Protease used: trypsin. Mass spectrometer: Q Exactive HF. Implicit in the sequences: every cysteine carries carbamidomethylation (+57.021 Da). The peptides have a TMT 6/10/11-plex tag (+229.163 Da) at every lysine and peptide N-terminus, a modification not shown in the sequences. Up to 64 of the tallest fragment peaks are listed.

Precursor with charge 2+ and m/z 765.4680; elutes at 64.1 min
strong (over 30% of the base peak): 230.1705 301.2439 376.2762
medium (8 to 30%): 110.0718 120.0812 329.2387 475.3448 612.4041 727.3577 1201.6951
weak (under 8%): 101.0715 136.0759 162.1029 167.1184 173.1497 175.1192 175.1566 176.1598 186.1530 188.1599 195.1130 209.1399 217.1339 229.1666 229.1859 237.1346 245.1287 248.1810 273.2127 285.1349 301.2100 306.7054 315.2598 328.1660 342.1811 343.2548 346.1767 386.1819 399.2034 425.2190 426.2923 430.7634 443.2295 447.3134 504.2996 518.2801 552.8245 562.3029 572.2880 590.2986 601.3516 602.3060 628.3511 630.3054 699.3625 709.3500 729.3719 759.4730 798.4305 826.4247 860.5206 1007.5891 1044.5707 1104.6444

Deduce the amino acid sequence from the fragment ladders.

Precursor record: m/z 765.4680 | charge 2+ | neutral mass 1528.921 Da.

y ladder, read from the C-terminal end, beginning with water plus a proton (19.018):
y1 376.2762: +357.2584 = K(+229.16)
y2 475.3448: +99.0686 = V
y3 612.4041: +137.0593 = H
y4 759.4730: +147.0689 = F
y5 860.5206: +101.0476 = T
y6 1007.5891: +147.0685 = F
y7 1104.6444: +97.0553 = P
y8 1201.6951: +97.0507 = P
From the last y ion to the whole peptide (MH+): 328.23 = V with the terminal +229.16

b ions: N-terminus first, starting mass one proton (1.007):
b1 329.2387: +328.2314 = V with the terminal +229.16
b2 426.2923: +97.0536 = P

So the match is VPPFTFHVK, and its mass works out to 1528.917 Da.

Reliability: 99%
Peak labels:
376.2762 → y(1)
475.3448 → y(2)
612.4041 → y(3)
759.4730 → y(4)
860.5206 → y(5)
430.7634 → y(5) 2+
1007.5891 → y(6)
504.2996 → y(6) 2+
1104.6444 → y(7)
552.8245 → y(7) 2+
1201.6951 → y(8)
601.3516 → y(8) 2+
329.2387 → b(1)
426.2923 → b(2)
301.2439 → a(1)
167.1184 → int(PP-CO)
195.1130 → int(PP)
209.1399 → int(HV-CO)
217.1339 → int(PF-CO)
237.1346 → int(HV)
245.1287 → int(PF)
285.1349 → int(FH)
328.1660 → int(PFT-H2O)
342.1811 → int(PPF)
346.1767 → int(PFT)
386.1819 → int(TFH)
443.2295 → int(PPFT)
590.2986 → int(PPFTF)
630.3054 → int(PFTFH)
727.3577 → int(PPFTFH)
729.3719 → int(PFTFHV)
110.0718 → imm H
120.0812 → imm F
230.1705 → intact tag